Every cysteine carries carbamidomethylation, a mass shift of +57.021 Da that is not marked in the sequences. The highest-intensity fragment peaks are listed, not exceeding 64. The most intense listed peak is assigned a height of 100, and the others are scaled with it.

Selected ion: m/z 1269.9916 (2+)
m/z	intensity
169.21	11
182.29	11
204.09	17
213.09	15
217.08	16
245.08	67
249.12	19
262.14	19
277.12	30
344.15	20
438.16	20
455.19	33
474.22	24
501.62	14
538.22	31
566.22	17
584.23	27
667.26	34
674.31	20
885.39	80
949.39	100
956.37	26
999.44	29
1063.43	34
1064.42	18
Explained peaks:
213.09,int(PD)
217.08,a2
245.08,b2
249.12,int(EF-CO)
262.14,y2
277.12,int(EF)
455.19,int(PDNQ)
474.22,y4-CH4SO
538.22,y4
584.23,int(PDNQE)
667.26,y5
885.39,y8-CH4SO
949.39,y8
999.44,y9-CH4SO
1063.43,y9
Proposed peptides:
1. DEFEPDNQEQEDNPNAEM[+15.9949]EDK (highly likely)
Modified residues: oxidation on M18
Formula: C101H147N27O48S
Theoretical neutral mass: 2537.9613 Da
Mass error: +2.9 ppm
Explained intensity: 76%
Protein match: SPARC-like protein 1 (SPARCL1, A0A6J2DC08)
Protein positions: 268-288
Protein's organism: Zalophus californianus
Measured neutral mass: 2537.969 Da
Stretches of unproven order: D1-E2, F3-D12, P14-A16, M18-E19, D20-K21

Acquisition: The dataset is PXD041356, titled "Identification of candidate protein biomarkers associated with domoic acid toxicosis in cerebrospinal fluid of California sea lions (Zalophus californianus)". Sample from Zalophus californianus. Conditions of this sample: material: cerebrospinal fluid; setting: stranded animals in rehabilitation, collected post-mortem. The digesting enzyme was trypsin. Which instrument? Orbitrap Fusion Lumos.